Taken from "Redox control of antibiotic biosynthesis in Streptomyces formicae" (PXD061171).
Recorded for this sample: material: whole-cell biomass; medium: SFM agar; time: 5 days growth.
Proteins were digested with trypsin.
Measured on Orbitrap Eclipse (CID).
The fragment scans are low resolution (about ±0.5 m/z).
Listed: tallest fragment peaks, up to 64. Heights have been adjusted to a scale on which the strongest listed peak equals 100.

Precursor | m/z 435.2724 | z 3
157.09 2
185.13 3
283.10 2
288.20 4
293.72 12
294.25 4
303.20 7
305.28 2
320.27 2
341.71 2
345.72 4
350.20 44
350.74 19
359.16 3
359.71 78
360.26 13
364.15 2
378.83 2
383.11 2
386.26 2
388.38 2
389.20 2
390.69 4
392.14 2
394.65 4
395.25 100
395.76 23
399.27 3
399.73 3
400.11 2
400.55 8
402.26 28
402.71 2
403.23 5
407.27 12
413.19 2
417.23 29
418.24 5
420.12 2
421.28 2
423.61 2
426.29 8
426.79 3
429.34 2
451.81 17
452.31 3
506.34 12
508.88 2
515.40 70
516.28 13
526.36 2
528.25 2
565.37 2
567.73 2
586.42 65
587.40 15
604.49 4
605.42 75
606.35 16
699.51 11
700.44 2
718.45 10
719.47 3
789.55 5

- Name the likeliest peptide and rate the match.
    (tmtpro)-SGGVIAINLR | 0.99

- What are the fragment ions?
  288.20 = y2, 293.72 = y5++, 350.20 = y6++, 359.71 = b5++, 395.25 = b6++, 399.73 = y7++, 402.26 = y3, 451.81 = b7++, 506.34 = b3, 508.88 = b8++, 515.40 = y4, 516.28 = y4 13C, 586.42 = y5, 605.42 = b4, 606.35 = b4 13C, 699.51 = y6, 718.45 = b5, 719.47 = b5 13C, 789.55 = b6

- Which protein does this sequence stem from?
  DNA gyrase subunit A (gyrA, A0ABY3WC00), residues 650 to 659.

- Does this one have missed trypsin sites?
  Zero.

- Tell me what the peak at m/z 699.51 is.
  The ion at m/z 699.51 is y6, corresponding to the last 6 residues (IAINLR), charge 1+.